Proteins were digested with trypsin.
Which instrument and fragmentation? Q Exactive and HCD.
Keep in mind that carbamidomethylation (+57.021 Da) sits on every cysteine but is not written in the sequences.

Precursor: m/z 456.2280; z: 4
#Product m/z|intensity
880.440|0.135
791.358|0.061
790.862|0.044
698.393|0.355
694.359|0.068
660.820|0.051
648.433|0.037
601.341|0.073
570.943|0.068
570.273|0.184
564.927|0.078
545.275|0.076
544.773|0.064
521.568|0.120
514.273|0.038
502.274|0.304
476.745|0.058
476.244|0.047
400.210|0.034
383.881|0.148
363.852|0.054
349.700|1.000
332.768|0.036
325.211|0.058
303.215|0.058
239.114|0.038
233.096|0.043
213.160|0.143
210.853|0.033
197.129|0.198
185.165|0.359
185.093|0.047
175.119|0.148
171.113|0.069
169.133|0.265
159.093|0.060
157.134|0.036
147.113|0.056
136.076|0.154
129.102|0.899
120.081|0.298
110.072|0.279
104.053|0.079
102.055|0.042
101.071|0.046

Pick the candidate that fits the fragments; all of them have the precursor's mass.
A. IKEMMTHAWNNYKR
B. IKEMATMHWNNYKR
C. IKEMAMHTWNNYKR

Answer: A
The matched b and y ions number 10 for A, 8 for B and 8 for C.

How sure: 99%
Fragment assignments: {"102.055": "immonium E", "104.053": "immonium M", "110.072": "immonium H", "136.076": "immonium Y", "159.093": "immonium W", "175.119": "y_1", "303.215": "y_2", "476.244": "y_7^2+", "502.274": "b_4", "544.773": "y_8^2+", "545.275": "y_8^2+ M+1", "570.273": "y_13^3+", "660.820": "y_10^2+", "694.359": "y_5", "790.862": "y_12^2+", "791.358": "y_12^2+ M+1", "880.440": "y_6"}